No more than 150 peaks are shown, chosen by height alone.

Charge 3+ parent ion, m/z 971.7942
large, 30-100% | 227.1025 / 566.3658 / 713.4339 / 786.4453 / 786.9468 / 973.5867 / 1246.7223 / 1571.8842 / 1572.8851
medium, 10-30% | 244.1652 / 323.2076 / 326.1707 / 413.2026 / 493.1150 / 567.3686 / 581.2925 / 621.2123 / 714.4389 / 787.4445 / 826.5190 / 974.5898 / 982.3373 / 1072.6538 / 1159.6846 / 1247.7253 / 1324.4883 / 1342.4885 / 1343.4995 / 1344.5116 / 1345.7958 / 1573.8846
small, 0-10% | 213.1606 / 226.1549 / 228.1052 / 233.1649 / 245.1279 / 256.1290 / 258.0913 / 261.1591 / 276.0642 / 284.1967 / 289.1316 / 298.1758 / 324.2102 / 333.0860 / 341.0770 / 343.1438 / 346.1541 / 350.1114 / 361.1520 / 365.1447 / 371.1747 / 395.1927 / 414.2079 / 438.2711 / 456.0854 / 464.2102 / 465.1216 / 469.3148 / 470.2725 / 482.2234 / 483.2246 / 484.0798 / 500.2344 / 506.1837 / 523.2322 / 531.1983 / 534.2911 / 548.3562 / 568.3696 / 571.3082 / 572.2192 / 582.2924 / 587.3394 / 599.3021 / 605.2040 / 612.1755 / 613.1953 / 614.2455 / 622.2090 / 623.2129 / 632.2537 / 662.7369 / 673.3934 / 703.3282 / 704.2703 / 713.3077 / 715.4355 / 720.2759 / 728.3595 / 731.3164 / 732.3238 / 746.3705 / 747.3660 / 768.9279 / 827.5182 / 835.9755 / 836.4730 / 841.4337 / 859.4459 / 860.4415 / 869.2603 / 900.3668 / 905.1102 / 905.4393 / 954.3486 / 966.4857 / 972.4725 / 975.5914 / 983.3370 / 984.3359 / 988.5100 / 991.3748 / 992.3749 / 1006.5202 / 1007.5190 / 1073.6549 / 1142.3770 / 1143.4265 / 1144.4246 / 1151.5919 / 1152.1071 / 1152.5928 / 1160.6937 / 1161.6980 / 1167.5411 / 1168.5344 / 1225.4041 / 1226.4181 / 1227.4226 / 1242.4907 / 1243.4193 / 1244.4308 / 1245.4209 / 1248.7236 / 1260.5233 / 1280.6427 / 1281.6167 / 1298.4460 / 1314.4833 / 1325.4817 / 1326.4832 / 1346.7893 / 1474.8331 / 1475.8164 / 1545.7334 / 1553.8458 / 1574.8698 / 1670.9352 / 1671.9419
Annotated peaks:
226.15 → y2-18
227.10 → int. PE
228.11 → int. PE+i
233.16 → int. FI-28
244.17 → y2
245.13 → int. FP
258.09 → int. PC(+57.02)
261.16 → int. FI
276.06 → b2
298.18 → int. TVP
323.21 → int. PPK
324.21 → int. PPK+i
326.17 → int. VPE
333.09 → b3
343.14 → int. C(+57.02)TV-18
361.15 → int. C(+57.02)TV
371.17 → int. PC(+57.02)I
413.20 → int. PEVS
414.21 → int. PEVS+i
456.09 → a4
469.31 → y4
470.27 → int. FPPK
484.08 → b4
500.23 → int. PEVSS
566.37 → y5
567.37 → y5+i
568.37 → y5+2i
599.30 → int. PEVSSV
612.18 → b5
632.25 → int. PC(+57.02)IC(+57.02)T
662.74 → b11-18(2+)
673.39 → y12(2+)
713.43 → y6
714.44 → y6+i
715.44 → y6+2i
720.28 → b12(2+)
731.32 → int. PC(+57.02)IC(+57.02)TV
732.32 → int. PC(+57.02)IC(+57.02)TV+i
786.45 → y14(2+)
786.95 → y14(2+)+i
787.44 → y14(2+)+2i
826.52 → y7
827.52 → y7+i
835.98 → y15(2+)
836.47 → y15(2+)+i
869.26 → b7
954.35 → a8
973.59 → y8
974.59 → y8+i
975.59 → y8+2i
982.34 → b8
983.34 → b8+i
984.34 → b8+2i
1072.65 → y9
1073.65 → y9+i
1142.38 → b9
1151.59 → y20(2+)
1159.68 → y10
1160.69 → y10+i
1161.70 → y10+2i
1225.40 → b10-18
1226.42 → b10-18+i
1227.42 → b10-18+2i
1243.42 → b10
1244.43 → b10+i
1246.72 → y11
1247.73 → y11+i
1248.72 → y11+2i
1324.49 → b11-18
1325.48 → b11-18+i
1326.48 → b11-18+2i
1342.49 → b11
1343.50 → b11+i
1344.51 → b11+2i
1345.80 → y12
1346.79 → y12+i
1474.83 → y13
1571.88 → y14
1572.89 → y14+i
1573.88 → y14+2i
1670.94 → y15
1671.94 → y15+i
Candidate: DC(+57.02)GC(+47.98)KPC(+57.02)IC(+57.02)TVPEVSSVFIFPPKPK
Conf.: 0.90
PTMs: carbamidomethylation on C2, trioxidation on C4, carbamidomethylation on C7 and carbamidomethylation on C9
Molecular formula: C127H201N31O39S4
Error: +0.9 ppm
Cleavages seen: 20 of 24
Measured neutral mass: 2912.361 Da
Stretches of unproven order: D1-C2, P6-C7, P22-K23, P24-K25

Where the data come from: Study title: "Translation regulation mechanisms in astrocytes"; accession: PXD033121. Source species: Mus musculus. The proteins underwent trypsin digestion. Precursors were fragmented using HCD; instrument: Q Exactive HF.